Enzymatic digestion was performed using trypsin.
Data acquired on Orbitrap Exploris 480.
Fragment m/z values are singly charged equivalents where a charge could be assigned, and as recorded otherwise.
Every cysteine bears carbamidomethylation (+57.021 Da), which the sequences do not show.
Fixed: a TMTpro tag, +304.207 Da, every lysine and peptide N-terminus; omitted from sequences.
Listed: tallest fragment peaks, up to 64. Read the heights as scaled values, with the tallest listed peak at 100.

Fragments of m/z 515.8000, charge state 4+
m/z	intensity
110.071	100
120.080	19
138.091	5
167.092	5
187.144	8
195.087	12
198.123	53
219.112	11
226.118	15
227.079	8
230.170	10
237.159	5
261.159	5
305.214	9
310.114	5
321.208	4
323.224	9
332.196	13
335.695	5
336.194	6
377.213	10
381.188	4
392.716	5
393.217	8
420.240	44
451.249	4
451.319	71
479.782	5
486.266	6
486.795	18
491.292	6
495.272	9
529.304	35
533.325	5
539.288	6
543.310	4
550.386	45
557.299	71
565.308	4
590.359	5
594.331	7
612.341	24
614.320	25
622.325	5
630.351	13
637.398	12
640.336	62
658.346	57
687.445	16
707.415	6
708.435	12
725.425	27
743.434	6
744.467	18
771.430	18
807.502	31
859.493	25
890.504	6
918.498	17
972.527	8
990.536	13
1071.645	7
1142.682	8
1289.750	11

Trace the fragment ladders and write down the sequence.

A precursor at m/z 515.8000 with charge 4+ means a neutral mass of 2059.171 Da.

y ladder (C-terminus first), start = water + proton (19.018):
y1 451.319: +432.301 = K(+304.21)
y2 550.386: +99.067 = V
y3 687.445: +137.059 = H
y4 744.467: +57.022 = G
y5 859.493: +115.026 = D
y7 1071.645: +212.152 = a gap that fits L/I + V (order open)
y8 1142.682: +71.037 = A
y9 1289.750: +147.068 = F
MH+ exceeds the last y ion by 770.43, corresponding to an unresolved gap

b series | from N-terminus | start H+ (1.007):
b1 420.240: +419.233 = D with the terminal +304.21
b2 557.299: +137.059 = H
b3 658.346: +101.047 = T
b4 771.430: +113.084 = L/I
b5 918.498: +147.068 = F

What the steps support is DHTLFA{212.152}DGHVK; they leave the rest open. L stands for leucine or isoleucine, which have the same mass.

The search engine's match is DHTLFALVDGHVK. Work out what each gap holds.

212.152 = LV (calculated 212.152)
Calculated mass 2059.171 Da; observed 2059.171 Da.

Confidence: very strong, 99%
What each peak is:
y1 451.319
y2 550.386
y3 687.445
y4 744.467
y5 859.493
y6²⁺ 479.782
y7 1071.645
y8 1142.682
y9 1289.750
b1 420.240
b2 557.299
b3 658.346
b4 771.430
b5 918.498
b6²⁺ 495.272
y11-H2O²⁺ 743.434
b2-H2O 539.288
b3-H2O 640.336
b4-H2O²⁺ 377.213
b6-H2O²⁺ 486.266
a2 529.304
a3 630.351
a5 890.504
int(GH-CO) 167.092
int(GH) 195.087
int(FA) 219.112
int(LF) 261.159
int(DGH) 310.114
int(LFA) 332.196
imm. H 110.071
imm. F 120.080
tag ion 305.214